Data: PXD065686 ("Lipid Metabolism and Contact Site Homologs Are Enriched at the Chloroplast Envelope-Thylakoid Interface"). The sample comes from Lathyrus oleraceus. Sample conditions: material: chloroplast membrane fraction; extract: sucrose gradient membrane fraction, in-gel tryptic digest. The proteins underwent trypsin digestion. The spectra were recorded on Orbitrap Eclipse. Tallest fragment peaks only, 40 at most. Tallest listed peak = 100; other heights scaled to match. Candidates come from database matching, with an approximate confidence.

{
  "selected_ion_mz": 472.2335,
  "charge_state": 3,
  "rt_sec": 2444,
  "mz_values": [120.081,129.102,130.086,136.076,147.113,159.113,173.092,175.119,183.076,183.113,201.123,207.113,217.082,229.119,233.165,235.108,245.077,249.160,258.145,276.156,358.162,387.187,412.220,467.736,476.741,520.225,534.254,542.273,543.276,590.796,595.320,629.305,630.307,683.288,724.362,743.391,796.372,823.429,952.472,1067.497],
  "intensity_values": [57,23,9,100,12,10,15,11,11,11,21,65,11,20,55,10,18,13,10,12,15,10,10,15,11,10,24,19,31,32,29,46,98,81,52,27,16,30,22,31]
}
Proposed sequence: AYLDEVEYREK [99%]
Mods: none | Chemical formula: C63H95N15O22 | Theoretical neutral mass: 1413.6776 Da | Mass error: +0.7 ppm | Explained intensity: 53% | Measured neutral mass: 1413.679 Da
Fragment matches: [(129.102, "y1-H2O"), (130.086, "y1-NH3"), (136.076, "imm. Y"), (147.113, "y1"), (201.123, "int LD-CO"), (207.113, "a2"), (217.082, "int DE-CO"), (229.119, "int LD"), (235.108, "b2"), (245.077, "int DE"), (258.145, "y2-H2O"), (276.156, "y2"), (358.162, "int LDE"), (412.220, "y6 2+"), (467.736, "y7-H2O 2+"), (476.741, "y7 2+"), (534.254, "y8 2+"), (590.796, "y9 2+"), (595.320, "y4"), (724.362, "y5"), (823.429, "y6"), (952.472, "y7"), (1067.497, "y8")]